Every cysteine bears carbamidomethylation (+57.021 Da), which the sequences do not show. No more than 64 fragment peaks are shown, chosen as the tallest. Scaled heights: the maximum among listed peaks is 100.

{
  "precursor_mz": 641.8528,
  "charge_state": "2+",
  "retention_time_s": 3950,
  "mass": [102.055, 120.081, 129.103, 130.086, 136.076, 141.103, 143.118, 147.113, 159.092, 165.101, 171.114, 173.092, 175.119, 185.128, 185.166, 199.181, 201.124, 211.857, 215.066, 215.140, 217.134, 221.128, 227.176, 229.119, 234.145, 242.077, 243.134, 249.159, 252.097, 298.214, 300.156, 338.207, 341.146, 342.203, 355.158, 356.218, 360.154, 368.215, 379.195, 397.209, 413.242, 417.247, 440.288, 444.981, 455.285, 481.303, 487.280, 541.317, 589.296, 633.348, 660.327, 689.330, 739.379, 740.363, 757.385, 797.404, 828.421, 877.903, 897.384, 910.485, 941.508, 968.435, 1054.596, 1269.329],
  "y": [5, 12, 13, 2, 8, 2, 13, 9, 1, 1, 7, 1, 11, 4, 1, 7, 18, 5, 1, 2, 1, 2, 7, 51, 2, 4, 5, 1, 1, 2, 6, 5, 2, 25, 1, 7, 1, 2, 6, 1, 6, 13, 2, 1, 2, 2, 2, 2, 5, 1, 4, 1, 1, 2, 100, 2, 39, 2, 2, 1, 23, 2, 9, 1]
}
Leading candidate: VELLAPAGDLER [99%]
Molecular formula: C56H95N15O19; Protein: Peptidase, U32 family (CD630_12280, Q18B88); Residues: 6-17; Precursor neutral mass: 1281.691 Da
What each peak is: imm E 102.055; y(1) 175.119; internal-LA 185.128; internal-LL-28 199.181; a(2) 201.124; internal-EL-28 215.140; internal-LL 227.176; b(2) 229.119; internal-EL 243.134; internal-LLA 298.214; internal-ELL-18 338.207; internal-PAGD 341.146; b(3) 342.203; internal-ELL 356.218; y(7)^2+ 379.195; y(3) 417.247; b(4) 455.285; y(5) 589.296; parent-17^2+ 633.348; y(6) 660.327; y(7)-18 739.379; y(7)-17 740.363; y(7) 757.385; y(8) 828.421; y(9) 941.508; y(10) 1054.596

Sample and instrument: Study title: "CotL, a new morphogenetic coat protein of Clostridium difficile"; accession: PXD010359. Sample from Clostridioides difficile 630. Recorded for this sample: strain: 630; material: spores; extract: total spore proteins, urea 8 M. Protein cleavage by trypsin. Spectra were acquired by HCD fragmentation; the instrument was Q Exactive HF.